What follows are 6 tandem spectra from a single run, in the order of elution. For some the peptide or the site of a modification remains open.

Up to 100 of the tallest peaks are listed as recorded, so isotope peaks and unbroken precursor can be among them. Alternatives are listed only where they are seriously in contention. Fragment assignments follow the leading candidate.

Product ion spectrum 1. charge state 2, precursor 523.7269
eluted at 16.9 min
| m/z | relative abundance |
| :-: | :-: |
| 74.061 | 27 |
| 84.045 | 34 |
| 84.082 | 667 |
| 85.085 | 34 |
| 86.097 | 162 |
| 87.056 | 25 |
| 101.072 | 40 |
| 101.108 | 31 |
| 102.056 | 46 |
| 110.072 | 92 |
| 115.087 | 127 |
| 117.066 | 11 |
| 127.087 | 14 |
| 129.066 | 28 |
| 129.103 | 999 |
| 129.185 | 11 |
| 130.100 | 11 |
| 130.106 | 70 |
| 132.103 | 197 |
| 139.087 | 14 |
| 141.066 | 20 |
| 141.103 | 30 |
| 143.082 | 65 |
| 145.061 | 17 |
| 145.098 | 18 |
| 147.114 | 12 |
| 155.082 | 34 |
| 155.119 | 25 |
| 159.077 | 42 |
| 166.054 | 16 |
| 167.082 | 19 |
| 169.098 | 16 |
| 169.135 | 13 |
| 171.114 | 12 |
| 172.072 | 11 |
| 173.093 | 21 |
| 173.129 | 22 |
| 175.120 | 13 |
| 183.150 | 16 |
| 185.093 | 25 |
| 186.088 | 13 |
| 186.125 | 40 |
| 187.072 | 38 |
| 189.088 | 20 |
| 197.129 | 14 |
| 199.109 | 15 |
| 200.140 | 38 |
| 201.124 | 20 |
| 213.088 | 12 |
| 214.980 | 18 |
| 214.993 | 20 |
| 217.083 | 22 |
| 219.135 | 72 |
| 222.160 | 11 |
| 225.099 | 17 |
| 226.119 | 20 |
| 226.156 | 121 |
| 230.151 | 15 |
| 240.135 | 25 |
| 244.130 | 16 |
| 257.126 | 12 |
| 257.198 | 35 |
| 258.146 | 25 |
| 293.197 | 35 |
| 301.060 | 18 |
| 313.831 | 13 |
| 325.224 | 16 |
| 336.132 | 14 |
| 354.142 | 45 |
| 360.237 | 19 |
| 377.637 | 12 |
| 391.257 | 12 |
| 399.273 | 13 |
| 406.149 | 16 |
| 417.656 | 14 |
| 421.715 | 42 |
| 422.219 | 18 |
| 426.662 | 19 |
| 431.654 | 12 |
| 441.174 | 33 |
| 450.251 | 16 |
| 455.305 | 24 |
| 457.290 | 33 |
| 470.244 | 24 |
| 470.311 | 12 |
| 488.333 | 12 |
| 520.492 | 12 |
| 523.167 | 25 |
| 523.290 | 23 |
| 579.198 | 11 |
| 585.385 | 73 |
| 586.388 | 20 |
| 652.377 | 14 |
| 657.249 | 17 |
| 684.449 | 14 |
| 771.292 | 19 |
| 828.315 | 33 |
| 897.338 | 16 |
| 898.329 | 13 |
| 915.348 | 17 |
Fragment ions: 132.103 = y1, 219.135 = y2, 217.083 = b2, 354.142 = b3, 441.174 = b4, 657.249 = b6, 771.292 = b7, 828.315 = b8, 915.348 = b9, 201.124 = y2-18, 258.146 = y3-18, 336.132 = b3-18, 377.637 = b7-17^2, 406.149 = b8-17^2, 897.338 = b9-18, 898.329 = b9-17, 189.088 = a2, 84.045 = imm. E-18, 86.097 = imm. L/I, 87.056 = imm. N, 102.056 = imm. E, 110.072 = imm. H
Leading candidate: SEHSSENGSL [confident]
Intensity explained: 21%
Bonds covered: 7 of 9

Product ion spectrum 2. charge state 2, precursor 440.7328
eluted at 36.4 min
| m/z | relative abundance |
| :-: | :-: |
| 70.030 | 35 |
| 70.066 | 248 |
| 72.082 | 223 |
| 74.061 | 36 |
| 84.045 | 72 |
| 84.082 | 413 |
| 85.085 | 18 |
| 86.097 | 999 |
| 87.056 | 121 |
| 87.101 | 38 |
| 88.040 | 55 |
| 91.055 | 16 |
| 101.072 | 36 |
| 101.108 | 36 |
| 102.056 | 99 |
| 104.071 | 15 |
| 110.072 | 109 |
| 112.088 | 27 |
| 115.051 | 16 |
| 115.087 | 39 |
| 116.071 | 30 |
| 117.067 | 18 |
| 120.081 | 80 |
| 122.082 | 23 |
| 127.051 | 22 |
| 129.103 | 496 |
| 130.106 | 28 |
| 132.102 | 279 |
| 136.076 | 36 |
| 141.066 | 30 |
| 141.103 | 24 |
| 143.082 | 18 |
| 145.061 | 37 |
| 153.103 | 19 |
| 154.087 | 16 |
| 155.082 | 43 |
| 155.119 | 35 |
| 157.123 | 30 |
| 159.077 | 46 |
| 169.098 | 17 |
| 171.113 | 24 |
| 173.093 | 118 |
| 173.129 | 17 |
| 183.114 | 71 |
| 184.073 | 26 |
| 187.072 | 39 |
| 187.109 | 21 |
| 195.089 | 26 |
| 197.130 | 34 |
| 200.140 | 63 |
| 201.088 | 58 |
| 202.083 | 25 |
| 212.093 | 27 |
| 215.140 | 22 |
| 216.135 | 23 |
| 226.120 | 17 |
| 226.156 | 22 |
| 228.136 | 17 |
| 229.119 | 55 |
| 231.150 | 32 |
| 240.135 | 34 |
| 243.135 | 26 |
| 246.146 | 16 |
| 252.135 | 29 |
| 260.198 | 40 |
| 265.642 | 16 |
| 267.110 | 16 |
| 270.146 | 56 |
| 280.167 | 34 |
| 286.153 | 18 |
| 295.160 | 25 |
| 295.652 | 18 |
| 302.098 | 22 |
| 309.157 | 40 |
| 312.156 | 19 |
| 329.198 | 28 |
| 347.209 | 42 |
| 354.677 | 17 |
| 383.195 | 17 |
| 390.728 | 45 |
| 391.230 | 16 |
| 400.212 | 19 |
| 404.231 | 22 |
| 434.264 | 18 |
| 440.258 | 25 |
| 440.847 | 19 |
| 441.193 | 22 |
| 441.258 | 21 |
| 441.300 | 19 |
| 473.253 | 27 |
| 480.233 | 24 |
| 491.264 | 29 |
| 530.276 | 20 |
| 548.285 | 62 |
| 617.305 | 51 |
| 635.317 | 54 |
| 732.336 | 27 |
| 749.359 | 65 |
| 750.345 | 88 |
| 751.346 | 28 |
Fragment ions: 132.102 = y1, 246.146 = y2, 200.140 = b2, 347.209 = b3, 404.231 = b4, 491.264 = b5, 548.285 = b6, 635.317 = b7, 749.359 = b8, 228.136 = y2-18, 229.119 = y2-17, 183.114 = b2-17, 329.198 = b3-18, 473.253 = b5-18, 530.276 = b6-18, 265.642 = b6-18^2, 617.305 = b7-18, 309.157 = b7-18^2, 732.336 = b8-17, 101.108 = a1, 184.073 = internal GSG-18, 202.083 = internal GSG, 84.082 = imm. K-17, 86.097 = imm. L/I, 87.056 = imm. N, 120.081 = imm. F, 85.085 = imm. K-17 M+1, 87.101 = imm. L/I M+1
Leading candidate: KAFGSGSNL [confident]
Intensity explained: 46%
Bonds covered: 7 of 8
Organism: Homo sapiens

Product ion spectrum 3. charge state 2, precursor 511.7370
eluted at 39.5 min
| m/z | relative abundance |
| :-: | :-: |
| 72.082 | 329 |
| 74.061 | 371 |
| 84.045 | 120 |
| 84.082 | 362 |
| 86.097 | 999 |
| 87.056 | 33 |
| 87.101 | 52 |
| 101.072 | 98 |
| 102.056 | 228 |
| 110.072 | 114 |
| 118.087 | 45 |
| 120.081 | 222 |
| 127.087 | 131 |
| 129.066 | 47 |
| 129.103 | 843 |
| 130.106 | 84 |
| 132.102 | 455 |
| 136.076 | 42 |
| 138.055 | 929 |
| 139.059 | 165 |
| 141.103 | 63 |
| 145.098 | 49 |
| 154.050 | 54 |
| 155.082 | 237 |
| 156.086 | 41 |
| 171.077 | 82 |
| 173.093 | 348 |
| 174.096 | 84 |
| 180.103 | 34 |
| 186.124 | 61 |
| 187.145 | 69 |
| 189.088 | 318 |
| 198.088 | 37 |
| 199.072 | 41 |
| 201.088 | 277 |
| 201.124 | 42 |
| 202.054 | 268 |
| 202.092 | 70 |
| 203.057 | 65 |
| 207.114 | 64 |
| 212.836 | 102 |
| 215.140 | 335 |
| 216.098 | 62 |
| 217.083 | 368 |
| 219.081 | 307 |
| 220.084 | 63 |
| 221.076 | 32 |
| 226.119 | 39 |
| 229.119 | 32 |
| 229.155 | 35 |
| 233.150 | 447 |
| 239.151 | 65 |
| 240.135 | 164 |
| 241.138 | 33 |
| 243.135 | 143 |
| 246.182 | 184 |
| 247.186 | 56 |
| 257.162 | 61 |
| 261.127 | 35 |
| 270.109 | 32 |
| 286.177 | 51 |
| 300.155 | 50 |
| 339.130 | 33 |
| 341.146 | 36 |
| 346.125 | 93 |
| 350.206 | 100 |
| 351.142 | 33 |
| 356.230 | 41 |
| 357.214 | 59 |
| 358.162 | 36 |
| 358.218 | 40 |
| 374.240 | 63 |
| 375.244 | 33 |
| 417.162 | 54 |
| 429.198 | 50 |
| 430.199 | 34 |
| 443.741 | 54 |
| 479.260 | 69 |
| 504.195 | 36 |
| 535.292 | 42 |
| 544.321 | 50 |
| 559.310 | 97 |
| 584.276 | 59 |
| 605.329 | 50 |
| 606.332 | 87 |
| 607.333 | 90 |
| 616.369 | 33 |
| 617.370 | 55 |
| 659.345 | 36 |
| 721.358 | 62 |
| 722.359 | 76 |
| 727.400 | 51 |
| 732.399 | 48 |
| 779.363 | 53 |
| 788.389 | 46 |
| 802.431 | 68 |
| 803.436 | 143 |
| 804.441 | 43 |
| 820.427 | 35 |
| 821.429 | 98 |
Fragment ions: 132.102 = y1, 233.150 = y2, 217.083 = b2, 346.125 = b3, 417.162 = b4, 504.195 = b5, 215.140 = y2-18, 286.177 = y3-18, 788.389 = y8-18, 199.072 = b2-18, 189.088 = a2, 74.061 = imm. T, 84.045 = imm. E-18, 86.097 = imm. L/I, 101.072 = imm. Q, 102.056 = imm. E, 87.101 = imm. L/I M+1
Leading candidate: SEEASSQATL [confident]
Intensity explained: 32%
Bonds covered: 6 of 9
Organism: Homo sapiens

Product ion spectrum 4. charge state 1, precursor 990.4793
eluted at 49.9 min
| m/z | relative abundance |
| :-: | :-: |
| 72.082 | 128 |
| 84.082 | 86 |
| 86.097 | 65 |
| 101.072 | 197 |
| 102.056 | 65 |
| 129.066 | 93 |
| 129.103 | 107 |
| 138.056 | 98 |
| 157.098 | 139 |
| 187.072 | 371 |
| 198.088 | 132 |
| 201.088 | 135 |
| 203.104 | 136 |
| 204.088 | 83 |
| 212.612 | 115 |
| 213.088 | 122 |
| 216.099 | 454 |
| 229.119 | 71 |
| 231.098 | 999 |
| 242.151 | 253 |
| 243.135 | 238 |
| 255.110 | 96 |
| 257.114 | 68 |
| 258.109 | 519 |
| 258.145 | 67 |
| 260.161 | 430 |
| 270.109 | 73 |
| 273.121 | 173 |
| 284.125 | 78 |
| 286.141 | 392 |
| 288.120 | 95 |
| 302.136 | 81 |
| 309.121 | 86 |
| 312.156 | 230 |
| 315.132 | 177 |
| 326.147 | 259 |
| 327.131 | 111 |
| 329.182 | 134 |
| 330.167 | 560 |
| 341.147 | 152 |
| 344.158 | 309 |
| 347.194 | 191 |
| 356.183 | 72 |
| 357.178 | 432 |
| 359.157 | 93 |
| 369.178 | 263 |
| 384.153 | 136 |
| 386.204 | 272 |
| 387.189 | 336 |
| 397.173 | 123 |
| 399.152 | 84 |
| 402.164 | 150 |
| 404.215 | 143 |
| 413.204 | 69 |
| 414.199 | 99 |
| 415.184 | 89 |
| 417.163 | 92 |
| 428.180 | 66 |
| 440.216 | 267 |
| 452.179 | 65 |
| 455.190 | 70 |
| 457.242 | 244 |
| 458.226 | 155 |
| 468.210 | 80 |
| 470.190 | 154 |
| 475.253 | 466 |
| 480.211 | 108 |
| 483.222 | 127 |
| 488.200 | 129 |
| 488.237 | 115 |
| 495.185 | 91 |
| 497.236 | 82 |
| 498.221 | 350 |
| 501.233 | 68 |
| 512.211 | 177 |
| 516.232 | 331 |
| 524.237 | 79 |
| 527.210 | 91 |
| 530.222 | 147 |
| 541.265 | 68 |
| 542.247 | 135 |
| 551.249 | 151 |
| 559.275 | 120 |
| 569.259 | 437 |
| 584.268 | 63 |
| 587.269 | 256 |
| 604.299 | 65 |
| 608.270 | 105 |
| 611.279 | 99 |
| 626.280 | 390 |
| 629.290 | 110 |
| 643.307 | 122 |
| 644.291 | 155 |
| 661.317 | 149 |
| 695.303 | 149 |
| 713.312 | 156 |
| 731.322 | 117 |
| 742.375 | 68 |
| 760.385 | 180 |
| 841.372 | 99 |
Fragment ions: 260.161 = y2, 347.194 = y3, 404.215 = y4, 760.385 = y8, 231.098 = b2, 302.136 = b3, 417.163 = b4, 488.200 = b5, 587.269 = b6, 644.291 = b7, 731.322 = b8, 242.151 = y2-18, 329.182 = y3-18, 386.204 = y4-18, 742.375 = y8-18, 470.190 = b5-18, 569.259 = b6-18, 626.280 = b7-18, 713.312 = b8-18, 841.372 = b9-18, 203.104 = a2, 559.275 = a6, 255.110 = internal GSQ-18, 258.109 = internal ADA, 273.121 = internal GSQ, 286.141 = internal DAV, 357.178 = internal ADAV, 72.082 = imm. V, 86.097 = imm. L/I, 101.072 = imm. Q, 102.056 = imm. E
Leading candidate: TEADAVGSQL [likely]

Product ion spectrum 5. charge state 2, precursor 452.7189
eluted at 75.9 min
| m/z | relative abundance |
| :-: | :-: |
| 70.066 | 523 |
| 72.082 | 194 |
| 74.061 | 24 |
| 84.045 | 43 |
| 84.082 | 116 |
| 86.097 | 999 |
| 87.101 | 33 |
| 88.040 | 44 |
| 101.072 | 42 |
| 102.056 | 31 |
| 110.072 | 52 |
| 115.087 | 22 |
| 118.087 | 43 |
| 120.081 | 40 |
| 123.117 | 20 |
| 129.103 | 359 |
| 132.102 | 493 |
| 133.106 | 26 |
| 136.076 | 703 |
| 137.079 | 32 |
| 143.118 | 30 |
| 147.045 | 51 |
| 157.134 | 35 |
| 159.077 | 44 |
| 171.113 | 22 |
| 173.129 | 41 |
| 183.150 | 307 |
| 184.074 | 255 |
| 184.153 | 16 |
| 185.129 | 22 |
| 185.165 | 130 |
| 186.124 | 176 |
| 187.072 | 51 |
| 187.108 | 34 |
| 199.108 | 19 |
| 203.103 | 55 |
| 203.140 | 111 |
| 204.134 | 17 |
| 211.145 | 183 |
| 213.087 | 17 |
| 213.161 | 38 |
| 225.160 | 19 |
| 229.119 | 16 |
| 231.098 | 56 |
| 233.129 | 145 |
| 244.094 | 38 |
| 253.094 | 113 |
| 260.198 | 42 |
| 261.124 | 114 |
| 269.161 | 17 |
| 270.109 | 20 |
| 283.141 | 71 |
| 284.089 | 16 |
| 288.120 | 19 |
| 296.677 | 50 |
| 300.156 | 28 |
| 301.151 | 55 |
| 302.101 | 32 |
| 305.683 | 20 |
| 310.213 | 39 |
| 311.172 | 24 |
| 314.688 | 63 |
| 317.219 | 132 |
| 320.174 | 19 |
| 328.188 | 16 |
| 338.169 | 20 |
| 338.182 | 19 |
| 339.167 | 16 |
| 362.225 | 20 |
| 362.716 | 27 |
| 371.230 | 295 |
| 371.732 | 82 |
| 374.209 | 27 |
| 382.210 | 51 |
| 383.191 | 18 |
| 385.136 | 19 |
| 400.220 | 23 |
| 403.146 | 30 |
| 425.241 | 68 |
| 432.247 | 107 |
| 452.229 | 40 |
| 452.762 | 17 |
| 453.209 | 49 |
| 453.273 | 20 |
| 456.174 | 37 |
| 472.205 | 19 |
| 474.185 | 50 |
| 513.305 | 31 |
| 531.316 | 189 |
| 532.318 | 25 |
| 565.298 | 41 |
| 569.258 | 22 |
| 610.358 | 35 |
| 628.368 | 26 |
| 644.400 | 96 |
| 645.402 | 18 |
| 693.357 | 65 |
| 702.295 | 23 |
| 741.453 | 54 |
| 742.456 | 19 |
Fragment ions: 132.102 = y1, 203.140 = y2, 231.098 = b2, 288.120 = b3, 403.146 = b4, 474.185 = b5, 702.295 = b7, 185.129 = y2-18, 300.156 = y3-18, 213.087 = b2-18, 270.109 = b3-18, 385.136 = b4-18, 456.174 = b5-18, 569.258 = b6-18, 74.061 = a1, 203.103 = a2, 244.094 = internal GDA, 284.089 = internal EGD-18, 302.101 = internal EGD, 84.045 = imm. E-18, 86.097 = imm. L/I, 88.040 = imm. D, 102.056 = imm. E, 87.101 = imm. L/I M+1, 133.106 = y1 M+1
Leading candidate: TEGDALDAL [confident]
Intensity explained: 27%
Bonds covered: 6 of 8
Organism: Homo sapiens

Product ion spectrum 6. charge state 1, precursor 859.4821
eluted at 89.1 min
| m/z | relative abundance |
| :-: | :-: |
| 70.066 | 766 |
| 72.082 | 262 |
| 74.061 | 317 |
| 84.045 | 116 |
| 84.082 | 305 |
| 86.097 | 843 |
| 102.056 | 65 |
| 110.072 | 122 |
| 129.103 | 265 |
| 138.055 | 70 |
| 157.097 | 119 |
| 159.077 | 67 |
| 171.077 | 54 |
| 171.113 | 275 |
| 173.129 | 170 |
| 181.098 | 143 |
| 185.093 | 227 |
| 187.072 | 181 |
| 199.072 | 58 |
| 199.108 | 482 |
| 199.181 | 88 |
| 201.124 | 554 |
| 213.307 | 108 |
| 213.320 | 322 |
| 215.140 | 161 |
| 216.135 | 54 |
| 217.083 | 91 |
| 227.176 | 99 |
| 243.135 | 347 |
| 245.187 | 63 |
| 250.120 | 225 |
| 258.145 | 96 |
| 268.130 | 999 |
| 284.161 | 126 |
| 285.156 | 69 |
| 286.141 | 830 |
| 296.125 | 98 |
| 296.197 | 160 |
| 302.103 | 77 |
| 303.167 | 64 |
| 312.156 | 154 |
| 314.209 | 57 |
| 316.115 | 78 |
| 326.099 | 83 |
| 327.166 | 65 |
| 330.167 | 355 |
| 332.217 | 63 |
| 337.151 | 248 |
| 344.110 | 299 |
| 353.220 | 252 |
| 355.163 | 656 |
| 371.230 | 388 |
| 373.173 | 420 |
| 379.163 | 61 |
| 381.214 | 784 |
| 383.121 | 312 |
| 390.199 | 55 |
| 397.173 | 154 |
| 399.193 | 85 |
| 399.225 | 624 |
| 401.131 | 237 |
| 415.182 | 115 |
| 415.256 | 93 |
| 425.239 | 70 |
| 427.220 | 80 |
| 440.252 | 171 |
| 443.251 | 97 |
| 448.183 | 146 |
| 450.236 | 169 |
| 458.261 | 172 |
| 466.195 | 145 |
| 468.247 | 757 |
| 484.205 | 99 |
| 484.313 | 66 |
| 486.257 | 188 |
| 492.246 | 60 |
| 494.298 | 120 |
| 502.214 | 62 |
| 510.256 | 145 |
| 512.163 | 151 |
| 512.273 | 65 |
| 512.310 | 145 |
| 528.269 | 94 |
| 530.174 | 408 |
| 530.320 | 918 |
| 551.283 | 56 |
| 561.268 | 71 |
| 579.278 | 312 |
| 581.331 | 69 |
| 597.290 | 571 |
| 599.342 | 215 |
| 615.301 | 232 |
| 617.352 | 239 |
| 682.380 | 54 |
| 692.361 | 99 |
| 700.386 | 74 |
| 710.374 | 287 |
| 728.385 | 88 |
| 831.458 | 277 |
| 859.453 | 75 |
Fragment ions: 245.187 = y2, 332.217 = y3, 530.320 = y5, 617.352 = y6, 243.135 = b2, 330.167 = b3, 427.220 = b4, 528.269 = b5, 615.301 = b6, 728.385 = b7, 227.176 = y2-18, 314.209 = y3-18, 415.256 = y4-18, 512.310 = y5-18, 599.342 = y6-18, 510.256 = b5-18, 597.290 = b6-18, 710.374 = b7-18, 215.140 = a2, 399.225 = a4, 700.386 = a7, 268.130 = internal SPT-18, 286.141 = internal SPT, 373.173 = internal SPTS, 415.182 = internal ESPT, 70.066 = imm. P, 74.061 = imm. T, 84.045 = imm. E-18, 86.097 = imm. L/I, 102.056 = imm. E
Leading candidate: IESPTSIL [confident]
Intensity explained: 42%
Bonds covered: 6 of 7
Organism: Homo sapiens

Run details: This sample is of Homo sapiens origin. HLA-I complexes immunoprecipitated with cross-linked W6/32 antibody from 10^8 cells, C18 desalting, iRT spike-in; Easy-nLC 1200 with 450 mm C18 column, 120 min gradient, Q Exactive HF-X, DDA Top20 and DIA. Sample details: strain: HAP1; material: cultured cells; extract: HLA class I immunopeptides (W6/32 immunoprecipitation). The spectra come from peptides that were not subjected to protease digestion. Fragmented by HCD.